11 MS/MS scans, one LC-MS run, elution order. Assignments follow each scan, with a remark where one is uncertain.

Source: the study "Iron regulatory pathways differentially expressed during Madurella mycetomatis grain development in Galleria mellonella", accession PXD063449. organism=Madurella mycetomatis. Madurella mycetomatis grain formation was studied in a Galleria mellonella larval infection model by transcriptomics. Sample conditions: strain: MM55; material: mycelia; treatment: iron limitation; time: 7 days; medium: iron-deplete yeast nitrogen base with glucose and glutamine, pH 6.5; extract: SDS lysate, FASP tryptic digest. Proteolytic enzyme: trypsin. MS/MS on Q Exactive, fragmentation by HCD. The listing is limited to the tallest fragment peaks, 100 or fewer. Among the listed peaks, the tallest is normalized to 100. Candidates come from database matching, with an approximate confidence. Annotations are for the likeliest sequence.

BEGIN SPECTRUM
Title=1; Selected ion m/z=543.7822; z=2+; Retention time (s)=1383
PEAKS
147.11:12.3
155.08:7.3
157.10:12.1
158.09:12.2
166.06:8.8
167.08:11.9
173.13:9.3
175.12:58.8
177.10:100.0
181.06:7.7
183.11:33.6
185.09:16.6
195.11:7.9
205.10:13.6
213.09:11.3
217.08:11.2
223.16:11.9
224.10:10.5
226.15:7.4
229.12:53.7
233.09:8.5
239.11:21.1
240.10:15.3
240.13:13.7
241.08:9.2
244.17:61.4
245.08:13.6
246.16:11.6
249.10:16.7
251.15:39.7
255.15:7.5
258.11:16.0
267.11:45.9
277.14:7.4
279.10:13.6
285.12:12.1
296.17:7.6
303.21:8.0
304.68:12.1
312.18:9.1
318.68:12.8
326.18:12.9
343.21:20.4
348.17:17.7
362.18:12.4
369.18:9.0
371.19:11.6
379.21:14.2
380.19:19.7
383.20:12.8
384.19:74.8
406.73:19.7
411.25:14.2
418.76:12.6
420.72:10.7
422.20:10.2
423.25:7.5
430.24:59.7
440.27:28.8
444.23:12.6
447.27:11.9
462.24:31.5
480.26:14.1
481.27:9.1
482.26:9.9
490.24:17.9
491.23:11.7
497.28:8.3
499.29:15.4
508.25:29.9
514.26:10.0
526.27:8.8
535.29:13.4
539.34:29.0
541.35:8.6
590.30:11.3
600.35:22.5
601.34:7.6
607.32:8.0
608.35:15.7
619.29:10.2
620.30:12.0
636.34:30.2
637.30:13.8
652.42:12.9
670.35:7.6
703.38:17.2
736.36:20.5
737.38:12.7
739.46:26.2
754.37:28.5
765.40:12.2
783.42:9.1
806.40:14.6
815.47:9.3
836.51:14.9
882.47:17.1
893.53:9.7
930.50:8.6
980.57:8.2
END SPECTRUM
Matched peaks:
a2 177.10
b2 205.10
y2-H2O 229.12
y4-H2O^2 240.13
int LHE-H2O 362.18
y6-NH3^2 369.18
int EQL 371.19
int QLH 379.21
int LHE 380.19
y3 384.19
b7^2 420.72
b4-H2O 444.23
b4 462.24
y4 497.28
int KEQL 499.29
b5 590.30
y5-H2O 607.32
b6 703.38
y6-H2O 736.36
y7 882.47
Best candidate: GFKEQLHEV (0.99)

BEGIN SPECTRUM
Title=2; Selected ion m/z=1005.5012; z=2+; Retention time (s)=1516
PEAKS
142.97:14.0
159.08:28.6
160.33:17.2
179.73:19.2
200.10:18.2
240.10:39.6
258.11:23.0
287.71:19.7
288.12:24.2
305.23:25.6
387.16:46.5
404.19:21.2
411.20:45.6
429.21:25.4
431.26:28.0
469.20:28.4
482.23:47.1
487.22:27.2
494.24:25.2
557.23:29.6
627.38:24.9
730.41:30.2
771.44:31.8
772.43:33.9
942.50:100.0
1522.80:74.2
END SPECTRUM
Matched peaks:
b2 159.08
int QA 200.10
int EQ-H2O 240.10
int EQ 258.11
b3 288.12
int PAQN 411.20
y4 431.26
b5-H2O 469.20
int PAQNA 482.23
b5 487.22
y6 627.38
y8 771.44
y10 942.50
y16 1522.80
Best candidate: SAEQAPAQNAVGNSGPVNVAK selected as M+1 (0.85)

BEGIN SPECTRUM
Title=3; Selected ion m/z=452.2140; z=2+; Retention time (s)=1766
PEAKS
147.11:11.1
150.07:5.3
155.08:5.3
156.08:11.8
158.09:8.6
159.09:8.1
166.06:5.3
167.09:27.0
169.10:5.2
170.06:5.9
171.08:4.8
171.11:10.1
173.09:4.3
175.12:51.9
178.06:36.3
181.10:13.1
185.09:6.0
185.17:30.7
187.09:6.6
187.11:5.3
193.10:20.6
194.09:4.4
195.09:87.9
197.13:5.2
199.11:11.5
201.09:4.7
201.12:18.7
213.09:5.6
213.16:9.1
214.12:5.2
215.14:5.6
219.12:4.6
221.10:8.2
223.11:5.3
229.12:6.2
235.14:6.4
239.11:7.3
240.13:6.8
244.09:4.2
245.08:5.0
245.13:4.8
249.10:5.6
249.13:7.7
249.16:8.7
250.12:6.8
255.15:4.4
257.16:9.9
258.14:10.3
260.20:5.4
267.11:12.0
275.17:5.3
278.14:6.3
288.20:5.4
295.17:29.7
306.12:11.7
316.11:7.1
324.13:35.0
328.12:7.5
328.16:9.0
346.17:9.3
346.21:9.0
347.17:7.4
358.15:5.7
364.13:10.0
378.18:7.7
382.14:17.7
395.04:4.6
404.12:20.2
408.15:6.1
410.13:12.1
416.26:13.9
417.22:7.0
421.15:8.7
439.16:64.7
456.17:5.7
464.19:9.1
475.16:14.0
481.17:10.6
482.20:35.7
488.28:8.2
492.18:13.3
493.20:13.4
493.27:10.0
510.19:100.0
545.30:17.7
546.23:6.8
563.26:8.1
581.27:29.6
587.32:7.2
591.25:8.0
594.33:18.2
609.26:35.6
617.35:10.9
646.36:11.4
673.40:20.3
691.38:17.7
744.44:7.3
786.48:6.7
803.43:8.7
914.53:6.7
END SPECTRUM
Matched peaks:
a2 167.09
b2 195.09
y2 295.17
b3-H2O 306.12
int EDA 316.11
b3 324.13
int HED-H2O 364.13
int HED 382.14
b4-H2O 421.15
b4 439.16
a5 482.20
b5-H2O 492.18
b5 510.19
a6 581.27
b6-H2O 591.25
b6 609.26
Best candidate: GHEDAVYL (0.95)

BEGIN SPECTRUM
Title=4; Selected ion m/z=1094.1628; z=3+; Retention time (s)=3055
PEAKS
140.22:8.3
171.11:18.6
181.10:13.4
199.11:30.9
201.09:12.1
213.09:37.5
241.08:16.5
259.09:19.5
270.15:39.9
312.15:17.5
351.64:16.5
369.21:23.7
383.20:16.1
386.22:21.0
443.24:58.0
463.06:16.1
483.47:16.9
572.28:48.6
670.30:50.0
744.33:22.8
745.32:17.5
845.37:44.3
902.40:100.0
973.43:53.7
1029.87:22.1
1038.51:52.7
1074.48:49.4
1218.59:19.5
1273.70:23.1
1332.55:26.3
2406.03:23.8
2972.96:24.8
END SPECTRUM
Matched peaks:
a2 171.11
b2-H2O 181.10
b2 199.11
int AE 201.09
int PD 213.09
int EE-H2O 241.08
int EE 259.09
b3 270.15
int PDV 312.15
b4 369.21
int PDVA 383.20
y4 386.22
y5 443.24
y6 572.28
y8 744.33
y9 845.37
y10 902.40
y11 973.43
b11 1038.51
y12 1074.48
b13-H2O 1218.59
y14 1332.55
Best candidate: TPAVPTVGEGEPTPDVAAEEEETAGTGDEGPGGR selected as M+1 (0.90)

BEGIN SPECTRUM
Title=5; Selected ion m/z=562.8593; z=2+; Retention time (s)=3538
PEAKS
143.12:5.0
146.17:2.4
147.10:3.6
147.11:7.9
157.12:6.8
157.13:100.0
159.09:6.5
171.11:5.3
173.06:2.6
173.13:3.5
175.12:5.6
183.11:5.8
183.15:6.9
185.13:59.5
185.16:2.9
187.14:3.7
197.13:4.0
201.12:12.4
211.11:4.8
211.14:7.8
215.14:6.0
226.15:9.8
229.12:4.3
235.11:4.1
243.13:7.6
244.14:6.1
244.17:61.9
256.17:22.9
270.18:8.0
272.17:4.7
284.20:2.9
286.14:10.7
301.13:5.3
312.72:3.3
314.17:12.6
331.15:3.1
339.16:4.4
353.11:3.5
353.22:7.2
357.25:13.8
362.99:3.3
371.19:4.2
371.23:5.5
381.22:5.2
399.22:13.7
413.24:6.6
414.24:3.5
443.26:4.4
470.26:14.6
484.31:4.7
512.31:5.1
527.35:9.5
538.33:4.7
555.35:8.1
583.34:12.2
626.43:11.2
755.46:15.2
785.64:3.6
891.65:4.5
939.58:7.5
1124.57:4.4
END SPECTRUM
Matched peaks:
int GI-CO 143.12
y1 147.11
a2 157.13
int GI 171.11
int LP-CO 183.15
b2 185.13
int EV-CO 201.12
int EV-H2O 211.11
int LP 211.14
int IE-CO 215.14
y2-H2O 226.15
int EV 229.12
int IE 243.13
y2 244.17
b3 256.17
int VGI 270.18
int GIL 284.20
int EVG 286.14
int AIE 314.17
y3 357.25
int IEVG 399.22
int AIEV 413.24
y5 527.35
y6 626.43
y7 755.46
y9 939.58
Best candidate: AIAIEVGILPK selected as M+1 (0.99)

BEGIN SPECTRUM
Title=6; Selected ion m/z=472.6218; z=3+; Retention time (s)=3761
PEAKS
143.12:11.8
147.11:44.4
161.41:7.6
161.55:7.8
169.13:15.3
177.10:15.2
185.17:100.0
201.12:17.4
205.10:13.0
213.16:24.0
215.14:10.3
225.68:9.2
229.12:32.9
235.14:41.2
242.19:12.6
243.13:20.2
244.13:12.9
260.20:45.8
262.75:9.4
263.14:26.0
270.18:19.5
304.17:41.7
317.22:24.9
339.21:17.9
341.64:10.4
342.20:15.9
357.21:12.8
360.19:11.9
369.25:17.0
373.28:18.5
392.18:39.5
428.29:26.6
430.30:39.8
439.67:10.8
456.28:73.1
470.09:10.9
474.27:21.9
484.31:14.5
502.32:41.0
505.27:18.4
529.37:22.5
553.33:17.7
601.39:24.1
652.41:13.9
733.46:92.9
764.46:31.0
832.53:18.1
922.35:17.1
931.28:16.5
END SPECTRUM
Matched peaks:
y1 147.11
y2-H2O 242.19
b2 244.13
y2 260.20
b3-H2O 339.21
int VEL 342.20
b3 357.21
y3 373.28
int YVE 392.18
a4 428.29
b4 456.28
y4-H2O 484.31
y4 502.32
int YVEL 505.27
b5 553.33
y5 601.39
b6 652.41
y6 764.46
Best candidate: DKLVPVYVELLK (0.99)

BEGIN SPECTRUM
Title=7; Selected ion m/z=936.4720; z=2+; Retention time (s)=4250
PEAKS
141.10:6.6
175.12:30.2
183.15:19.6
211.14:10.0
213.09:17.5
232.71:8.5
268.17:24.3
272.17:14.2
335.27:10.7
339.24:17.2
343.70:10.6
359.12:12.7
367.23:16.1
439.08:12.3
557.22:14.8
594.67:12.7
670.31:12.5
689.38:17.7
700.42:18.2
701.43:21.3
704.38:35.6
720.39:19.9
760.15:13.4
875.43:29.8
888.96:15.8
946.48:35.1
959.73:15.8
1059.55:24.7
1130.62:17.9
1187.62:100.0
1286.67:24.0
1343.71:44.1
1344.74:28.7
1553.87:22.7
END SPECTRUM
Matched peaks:
y1 175.12
int PL-CO 183.15
int PL 211.14
int PLG 268.17
int PLGV 367.23
y6 704.38
y15-NH3^2 720.39
y8 875.43
y9 946.48
y10 1059.55
y12 1187.62
y13 1286.67
y14 1343.71
y16 1553.87
Best candidate: SAC(cam)PLGVGALAGNPFGIDR (0.99)

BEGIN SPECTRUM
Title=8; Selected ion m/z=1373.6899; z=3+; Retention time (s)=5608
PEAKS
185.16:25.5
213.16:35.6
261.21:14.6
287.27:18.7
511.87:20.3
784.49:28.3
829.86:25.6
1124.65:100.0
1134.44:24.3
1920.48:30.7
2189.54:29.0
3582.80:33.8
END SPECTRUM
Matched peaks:
a2 185.16
b2 213.16
y7 784.49
y10 1124.65
Best candidate: VLVVDSLGDVYLEQEDEDGNVAEYLLDPNELARPTVK selected as M+2 (0.60)

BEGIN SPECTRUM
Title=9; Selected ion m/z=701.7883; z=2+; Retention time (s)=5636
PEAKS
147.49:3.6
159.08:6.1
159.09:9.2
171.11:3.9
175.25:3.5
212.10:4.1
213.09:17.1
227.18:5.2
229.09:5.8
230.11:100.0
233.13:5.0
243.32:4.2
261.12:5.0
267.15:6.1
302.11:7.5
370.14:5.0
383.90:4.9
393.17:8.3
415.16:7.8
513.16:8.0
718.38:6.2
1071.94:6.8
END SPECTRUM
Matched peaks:
a2 159.08
imm(W) 159.09
y2-H2O 212.10
y2-NH3 213.09
int NN 229.09
y2 230.11
int YP-CO 233.13
int YP 261.12
int DW 302.11
y3 393.17
b4 415.16
b5-NH3 513.16
Best candidate: DANNDWFFYPN (0.90)

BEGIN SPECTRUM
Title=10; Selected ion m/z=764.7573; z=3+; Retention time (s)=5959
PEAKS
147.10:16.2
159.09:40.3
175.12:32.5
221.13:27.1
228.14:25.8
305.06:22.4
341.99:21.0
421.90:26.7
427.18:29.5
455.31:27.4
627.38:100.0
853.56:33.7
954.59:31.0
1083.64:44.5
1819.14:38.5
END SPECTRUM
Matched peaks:
imm(W) 159.09
y1 175.12
b2 228.14
int PVDD 427.18
y5 627.38
y7 853.56
y8 954.59
y9 1083.64
Best candidate: VQAGKPVDDWIETLLPLLER (0.90)

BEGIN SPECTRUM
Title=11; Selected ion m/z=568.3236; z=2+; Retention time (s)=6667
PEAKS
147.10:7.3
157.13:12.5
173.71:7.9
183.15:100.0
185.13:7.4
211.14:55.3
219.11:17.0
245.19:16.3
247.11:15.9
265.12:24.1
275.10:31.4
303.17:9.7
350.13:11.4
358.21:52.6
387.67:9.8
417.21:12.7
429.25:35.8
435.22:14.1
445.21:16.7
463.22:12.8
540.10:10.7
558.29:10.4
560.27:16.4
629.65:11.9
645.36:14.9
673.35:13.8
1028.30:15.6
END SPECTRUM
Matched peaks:
y2 245.19
a2 265.12
b2-H2O 275.10
b3 350.13
int PIF 358.21
int PIFA 429.25
a4 435.22
b4-H2O 445.21
b4 463.22
b5 560.27
a6 645.36
b6 673.35
Best candidate: EYGLPIFAIL (0.99)